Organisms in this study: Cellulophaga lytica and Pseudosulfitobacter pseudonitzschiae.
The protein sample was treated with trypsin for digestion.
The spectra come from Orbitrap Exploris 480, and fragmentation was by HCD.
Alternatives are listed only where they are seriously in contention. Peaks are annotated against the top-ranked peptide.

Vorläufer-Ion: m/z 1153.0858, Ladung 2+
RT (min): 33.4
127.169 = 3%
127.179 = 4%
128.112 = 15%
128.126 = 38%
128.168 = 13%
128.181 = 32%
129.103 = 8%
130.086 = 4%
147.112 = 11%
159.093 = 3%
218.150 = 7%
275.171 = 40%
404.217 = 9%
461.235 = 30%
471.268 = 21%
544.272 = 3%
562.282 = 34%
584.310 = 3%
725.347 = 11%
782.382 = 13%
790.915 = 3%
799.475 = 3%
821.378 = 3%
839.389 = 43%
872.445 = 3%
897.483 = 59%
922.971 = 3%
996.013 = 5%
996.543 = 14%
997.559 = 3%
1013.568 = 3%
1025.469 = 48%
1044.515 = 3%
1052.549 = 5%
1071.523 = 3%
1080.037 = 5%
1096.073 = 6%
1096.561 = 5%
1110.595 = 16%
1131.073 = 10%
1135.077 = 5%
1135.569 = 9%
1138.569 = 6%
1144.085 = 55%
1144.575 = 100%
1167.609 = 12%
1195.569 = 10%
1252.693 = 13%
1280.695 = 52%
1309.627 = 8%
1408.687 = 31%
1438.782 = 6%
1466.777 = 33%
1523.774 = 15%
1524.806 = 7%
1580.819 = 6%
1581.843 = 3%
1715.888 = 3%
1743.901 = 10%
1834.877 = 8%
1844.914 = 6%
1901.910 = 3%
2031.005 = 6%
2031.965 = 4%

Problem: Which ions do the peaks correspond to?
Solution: y1 at 147.112 | y2 at 218.150 | y3 at 275.171 | y4 at 404.217 | y5 at 461.235 | y6 at 562.282 | y7 at 725.347 | y8 at 782.382 | y9 at 839.389 | y10 at 1025.469 | y11 at 1138.569 | y12 at 1195.569 | y13 at 1309.627 | y14 at 1408.687 | y18 at 1834.877 | y19²⁺ at 996.013 | y20²⁺ at 1052.549 | y21²⁺ at 1096.073 | b4 at 471.268 | b8 at 897.483 | b9 at 996.543 | b10 at 1110.595 | b11 at 1167.609 | b11²⁺ at 584.310 | b12 at 1280.695 | b13 at 1466.777 | b14 at 1523.774 | b15 at 1580.819 | b15²⁺ at 790.915 | b16 at 1743.901 | b16²⁺ at 872.445 | b17 at 1844.914 | b17²⁺ at 922.971 | b19 at 2031.005 | b20²⁺ at 1044.515 | b21²⁺ at 1080.037 | y1-H2O at 129.103 | y1-NH3 at 130.086 | y6-H2O at 544.272 | y9-H2O at 821.378 | b21-NH3²⁺ at 1071.523 | a13 at 1438.782 | a16 at 1715.888 | precursor-H2O²⁺ at 1144.085 | precursor-NH3²⁺ at 1144.575 | immonium W at 159.093

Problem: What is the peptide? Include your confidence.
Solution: NSIRPTLDVNGIWGGYTGEGAK [confident]

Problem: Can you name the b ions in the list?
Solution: b4, b8, b9, b10, b11, b12, b13, b14, b15, b16, b17, b19, b20 and b21.

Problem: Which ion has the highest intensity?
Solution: mz=1144.575; ion=precursor-NH3²⁺; description=the whole peptide after loss of ammonia

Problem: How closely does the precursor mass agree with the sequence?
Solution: Computed m/z 1153.0822, giving +3.1 ppm error.